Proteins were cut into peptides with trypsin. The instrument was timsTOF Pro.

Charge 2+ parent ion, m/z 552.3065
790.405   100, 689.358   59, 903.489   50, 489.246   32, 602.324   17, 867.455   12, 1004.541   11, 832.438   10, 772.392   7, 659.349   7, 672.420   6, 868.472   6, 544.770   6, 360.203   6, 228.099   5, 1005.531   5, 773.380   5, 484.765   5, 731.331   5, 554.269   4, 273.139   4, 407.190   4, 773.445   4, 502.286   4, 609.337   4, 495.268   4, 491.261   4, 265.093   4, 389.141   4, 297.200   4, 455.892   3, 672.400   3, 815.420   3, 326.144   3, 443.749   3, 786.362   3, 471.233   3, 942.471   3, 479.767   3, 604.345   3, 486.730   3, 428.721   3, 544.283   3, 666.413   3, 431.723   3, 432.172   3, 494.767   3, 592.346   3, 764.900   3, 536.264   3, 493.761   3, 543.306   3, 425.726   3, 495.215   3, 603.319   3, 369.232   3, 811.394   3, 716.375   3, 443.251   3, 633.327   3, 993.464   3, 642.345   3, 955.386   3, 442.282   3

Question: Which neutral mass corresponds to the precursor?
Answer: 1102.598 Da = 2 × (m/z − 1.00728).

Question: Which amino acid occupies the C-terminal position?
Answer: That is arginine (R).

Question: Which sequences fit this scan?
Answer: VTITSIEANR (99%)

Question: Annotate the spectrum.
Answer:
- y(3), 360.20
- y(8)-H2O++, 443.25
- y(4)-H2O, 471.23
- y(4), 489.25
- y(9)-H2O++, 493.76
- b(5), 502.29
- parent-H2O++, 543.31
- y(5), 602.32
- y(6), 689.36
- y(7)-H2O, 772.39
- y(7)-NH3, 773.38
- y(7), 790.41
- y(8), 903.49
- y(9), 1004.54

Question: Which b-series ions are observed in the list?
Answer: b5.